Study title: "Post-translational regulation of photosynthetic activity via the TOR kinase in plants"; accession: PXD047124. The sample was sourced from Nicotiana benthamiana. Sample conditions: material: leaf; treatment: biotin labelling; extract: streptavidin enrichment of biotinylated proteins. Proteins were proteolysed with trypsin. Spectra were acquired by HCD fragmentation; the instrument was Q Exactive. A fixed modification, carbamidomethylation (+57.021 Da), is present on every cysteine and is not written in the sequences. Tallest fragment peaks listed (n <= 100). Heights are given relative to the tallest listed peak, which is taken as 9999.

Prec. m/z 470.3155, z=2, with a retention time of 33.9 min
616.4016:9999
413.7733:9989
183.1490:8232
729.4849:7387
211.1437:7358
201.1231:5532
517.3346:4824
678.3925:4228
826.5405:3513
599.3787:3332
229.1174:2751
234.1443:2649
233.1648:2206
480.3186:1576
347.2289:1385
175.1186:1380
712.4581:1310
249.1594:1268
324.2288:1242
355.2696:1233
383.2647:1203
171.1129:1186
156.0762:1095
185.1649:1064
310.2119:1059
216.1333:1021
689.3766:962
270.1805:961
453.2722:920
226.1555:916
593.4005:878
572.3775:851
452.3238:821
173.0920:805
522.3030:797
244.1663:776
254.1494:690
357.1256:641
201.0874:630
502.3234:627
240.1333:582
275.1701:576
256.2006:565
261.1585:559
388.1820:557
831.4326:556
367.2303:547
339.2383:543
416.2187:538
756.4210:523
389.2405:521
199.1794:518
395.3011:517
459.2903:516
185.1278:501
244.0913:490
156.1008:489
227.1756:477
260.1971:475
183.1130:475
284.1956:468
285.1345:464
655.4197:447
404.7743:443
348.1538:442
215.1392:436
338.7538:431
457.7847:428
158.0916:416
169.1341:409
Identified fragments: {"y2": 234.14, "y3": 347.23, "y5": 517.33, "y6": 616.40, "y7": 729.48, "y8": 826.54, "y8 2+": 413.77, "b2": 211.14, "b3": 324.23, "b5": 480.32, "b6": 593.40, "y2-H2O": 216.13, "y6-NH3": 599.38, "y7-NH3": 712.46, "a2": 183.15, "a5": 452.32, "int GL": 171.11, "int IS-H2O": 183.11, "int LI-CO": 199.18, "int IS": 201.12, "int LI": 227.18, "int LVG": 270.18, "int GLI": 284.20, "int PLV": 310.21, "int LVGL": 383.26}
Peptide call: LPLVGLISK, confident
Calculated mass: 938.6165 Da; Error: -0.0 ppm; Bond coverage: 7 of 8; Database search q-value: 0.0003; Observed mass: 938.616 Da; Order taken from the database: S8-K9